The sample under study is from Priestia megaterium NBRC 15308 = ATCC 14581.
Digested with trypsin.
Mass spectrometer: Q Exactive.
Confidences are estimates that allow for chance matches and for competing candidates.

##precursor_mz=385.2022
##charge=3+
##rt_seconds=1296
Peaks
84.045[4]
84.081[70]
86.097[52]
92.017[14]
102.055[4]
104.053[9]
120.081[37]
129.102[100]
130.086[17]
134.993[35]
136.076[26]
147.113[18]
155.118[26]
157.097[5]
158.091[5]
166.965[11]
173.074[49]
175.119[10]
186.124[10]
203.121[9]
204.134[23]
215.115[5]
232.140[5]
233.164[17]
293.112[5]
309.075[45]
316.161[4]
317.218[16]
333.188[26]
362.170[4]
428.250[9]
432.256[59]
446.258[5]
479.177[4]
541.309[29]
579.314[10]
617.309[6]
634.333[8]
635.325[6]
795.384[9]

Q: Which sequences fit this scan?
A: VMKDAYELGK
Confidence: very strong

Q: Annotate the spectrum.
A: Imm-E-H2O 84.045; Imm-K-NH3 84.081; Imm-L/I 86.097; Imm-E 102.055; Imm-M 104.053; y1-H2O 129.102; y1-NH3 130.086; Imm-Y 136.076; y1 147.113; y2-H2O 186.124; a2 203.121; y2 204.134; y3 317.218; y4-H2O 428.250; y4 446.258; internal DAYE 479.177; y7 795.384

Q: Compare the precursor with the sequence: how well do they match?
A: The theoretical m/z is 385.2022, which gives an error of -0.1 ppm.

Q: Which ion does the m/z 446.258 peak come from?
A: What appears at m/z 446.258 is y4, namely the last 4 residues (ELGK), charge 1+.

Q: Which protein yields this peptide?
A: ComZ family protein (BG04_2984, A0A0B6AKV7), residues 45 to 54.